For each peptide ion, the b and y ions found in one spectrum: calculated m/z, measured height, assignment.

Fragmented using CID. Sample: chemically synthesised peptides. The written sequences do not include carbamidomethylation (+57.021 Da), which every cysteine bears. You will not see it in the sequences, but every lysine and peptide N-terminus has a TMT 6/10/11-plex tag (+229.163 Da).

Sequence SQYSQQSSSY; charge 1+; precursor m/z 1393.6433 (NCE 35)
445.26; 32 = b2+
571.24; 1 = y5+
608.32; 61 = b3+
695.36; 50 = b4+
786.33; 1 = y7+
823.41; 78 = b5+
949.39; 2 = y8+
951.47; 100 = b6+
1038.51; 55 = b7+
1077.45; 3 = y9+
1125.54; 36 = b8+
1212.57; 32 = b9+

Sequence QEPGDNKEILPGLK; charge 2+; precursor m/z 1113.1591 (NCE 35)
358.23; 6 = b1+
376.28; 11 = y1+
487.27; 28 = b2+
489.36; 5 = y2+
546.38; 6 = y3+
641.35; 2 = b4+
643.43; 100 = y4+
678.45; 7 = y8++
735.48; 45 = y9++
756.52; 89 = y5+
791.95; 16 = b10++
792.99; 1 = y10++
821.50; 1 = y11++
840.47; 1 = b11++
868.98; 5 = b12++
870.42; 61 = b6+
925.52; 22 = b13++
934.55; 8 = y13++
998.64; 9 = y7+
1227.67; 6 = b7+
1355.90; 6 = y8+
1356.72; 25 = b8+
1469.95; 96 = y9+
1582.88; 96 = b10+
1584.97; 6 = y10+
1641.99; 2 = y11+
1679.94; 2 = b11+
1736.96; 3 = b12+
1739.05; 30 = y12+
1850.04; 12 = b13+
1868.09; 4 = y13+

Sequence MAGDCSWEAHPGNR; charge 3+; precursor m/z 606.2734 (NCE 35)
175.12; 1 = y1+
290.65; 6 = y5++
326.17; 4 = y6++
346.18; 3 = y3+
361.21; 4 = b1+
390.69; 3 = y7++
432.25; 5 = b2+
443.24; 100 = y4+
483.73; 6 = y8++
489.27; 5 = b3+
527.25; 5 = y9++
580.30; 31 = y5+
651.33; 31 = y6+
664.78; 4 = y11++
687.79; 35 = b10++
693.29; 2 = y12++
728.80; 4 = y13++
736.32; 2 = b11++
764.33; 14 = b5+
780.37; 21 = y7+
821.85; 4 = b13++
851.36; 30 = b6+
966.45; 4 = y8+
1037.44; 8 = b7+
1053.49; 2 = y9+
1166.48; 8 = b8+
1237.52; 18 = b9+

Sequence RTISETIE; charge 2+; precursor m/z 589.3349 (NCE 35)
261.14; 7 = y2+
344.22; 8 = b4++
362.19; 1 = y3+
386.27; 5 = b1+
408.74; 44 = b5++
459.27; 100 = b6++
487.32; 2 = b2+
515.81; 88 = b7++
600.40; 4 = b3+
687.44; 3 = b4+
816.48; 13 = b5+
917.53; 35 = b6+
1030.61; 10 = b7+

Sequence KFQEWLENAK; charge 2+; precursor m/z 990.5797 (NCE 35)
376.28; 65 = y1+
447.31; 38 = y2+
495.28; 1 = y6++
559.81; 24 = y7++
561.36; 98 = y3+
587.43; 100 = b1+
589.34; 17 = b5++
645.88; 17 = b6++
690.40; 74 = y4+
697.37; 1 = y9++
710.41; 23 = b7++
734.50; 43 = b2+
767.43; 35 = b8++
802.95; 22 = b9++
803.48; 84 = y5+
862.56; 93 = b3+
991.60; 12 = b4+
1118.60; 47 = y7+
1177.68; 65 = b5+
1246.66; 34 = y8+
1290.76; 65 = b6+
1393.73; 91 = y9+
1419.80; 95 = b7+
1533.85; 45 = b8+
1604.88; 49 = b9+